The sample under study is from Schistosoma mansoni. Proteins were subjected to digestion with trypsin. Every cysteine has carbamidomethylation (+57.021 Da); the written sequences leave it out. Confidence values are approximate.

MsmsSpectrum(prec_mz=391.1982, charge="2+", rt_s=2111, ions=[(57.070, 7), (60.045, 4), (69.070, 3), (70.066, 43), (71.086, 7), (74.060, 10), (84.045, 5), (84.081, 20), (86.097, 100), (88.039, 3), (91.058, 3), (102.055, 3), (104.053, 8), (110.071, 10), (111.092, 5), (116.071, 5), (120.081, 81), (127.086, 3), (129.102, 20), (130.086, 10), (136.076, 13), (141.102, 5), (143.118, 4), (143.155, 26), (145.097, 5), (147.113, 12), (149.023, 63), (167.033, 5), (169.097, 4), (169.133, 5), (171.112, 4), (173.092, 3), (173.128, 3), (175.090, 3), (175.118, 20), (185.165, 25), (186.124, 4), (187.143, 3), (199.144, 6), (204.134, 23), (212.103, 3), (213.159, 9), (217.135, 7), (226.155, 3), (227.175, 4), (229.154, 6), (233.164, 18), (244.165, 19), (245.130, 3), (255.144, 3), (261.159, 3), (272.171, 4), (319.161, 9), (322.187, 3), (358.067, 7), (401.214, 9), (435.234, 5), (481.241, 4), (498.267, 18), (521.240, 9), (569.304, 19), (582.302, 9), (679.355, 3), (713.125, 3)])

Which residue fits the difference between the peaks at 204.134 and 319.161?
The residue matching the gap of 115.027 is aspartate (D), residue mass 115.027.

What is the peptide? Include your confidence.
#1 FLMADGK (confidence 0.95)

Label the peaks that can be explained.
84.081 -> K-NH3 immonium, 86.097 -> L/I immonium, 88.039 -> D immonium, 104.053 -> M immonium, 120.081 -> F immonium, 129.102 -> y1-H2O, 130.086 -> y1-NH3, 147.113 -> y1, 186.124 -> y2-H2O, 204.134 -> y2, 233.164 -> a2, 261.159 -> b2, 319.161 -> y3, 521.240 -> y5